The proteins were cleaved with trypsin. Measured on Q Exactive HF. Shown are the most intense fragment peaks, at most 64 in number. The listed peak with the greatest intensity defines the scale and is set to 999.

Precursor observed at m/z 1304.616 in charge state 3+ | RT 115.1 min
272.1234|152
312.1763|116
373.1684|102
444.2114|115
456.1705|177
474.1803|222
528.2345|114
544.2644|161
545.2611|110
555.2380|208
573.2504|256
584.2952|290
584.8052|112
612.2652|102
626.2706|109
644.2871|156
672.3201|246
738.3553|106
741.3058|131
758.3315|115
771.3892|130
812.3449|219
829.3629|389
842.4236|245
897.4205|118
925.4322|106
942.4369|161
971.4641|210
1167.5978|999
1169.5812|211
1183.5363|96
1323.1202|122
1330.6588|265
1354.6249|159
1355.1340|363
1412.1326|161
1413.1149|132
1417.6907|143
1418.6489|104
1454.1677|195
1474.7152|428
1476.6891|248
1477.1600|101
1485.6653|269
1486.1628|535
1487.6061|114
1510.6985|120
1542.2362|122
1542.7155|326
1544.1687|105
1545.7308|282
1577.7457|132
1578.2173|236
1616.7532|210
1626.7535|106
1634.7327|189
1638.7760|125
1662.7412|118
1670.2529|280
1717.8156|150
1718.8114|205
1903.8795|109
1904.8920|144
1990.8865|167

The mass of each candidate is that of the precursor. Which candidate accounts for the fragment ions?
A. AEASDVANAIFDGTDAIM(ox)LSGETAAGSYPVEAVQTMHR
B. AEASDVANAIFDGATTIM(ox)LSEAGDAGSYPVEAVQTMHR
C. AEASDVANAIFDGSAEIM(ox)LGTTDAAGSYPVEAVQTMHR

AEASDVANAIFDGTDAIM(ox)LSGETAAGSYPVEAVQTMHR, option A. Matched b and y fragment ions: 28 for A, 26 for B and 26 for C.

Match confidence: 90%
Peak annotations:
m/z 272.1234: b3
m/z 312.1763: y2
m/z 373.1684: int. ASDV
m/z 456.1705: b5-18
m/z 474.1803: b5
m/z 544.2644: y4
m/z 555.2380: b6-18
m/z 573.2504: b6
m/z 584.2952: y10^2+
m/z 626.2706: b7-18
m/z 644.2871: b7
m/z 672.3201: y5
m/z 741.3058: b8-17
m/z 758.3315: b8
m/z 771.3892: y6
m/z 812.3449: b9-17
m/z 829.3629: b9
m/z 842.4236: y7
m/z 925.4322: b10-17
m/z 942.4369: b10
m/z 971.4641: y8
m/z 1167.5978: y10
m/z 1330.6588: y11
m/z 1354.6249: y26^2+
m/z 1355.1340: y26^2+ isotope
m/z 1412.1326: y27^2+
m/z 1417.6907: y12
m/z 1474.7152: y13
m/z 1476.6891: y28-18^2+
m/z 1477.1600: y28-17^2+
m/z 1485.6653: y28^2+
m/z 1486.1628: y28^2+ isotope
m/z 1542.2362: y29^2+
m/z 1545.7308: y14
m/z 1577.7457: y30^2+
m/z 1616.7532: y15
m/z 1634.7327: y31^2+
m/z 1670.2529: y32^2+
m/z 1717.8156: y16
m/z 1718.8114: y16 isotope
m/z 1903.8795: y18
m/z 1904.8920: b19-17
m/z 1990.8865: b20-18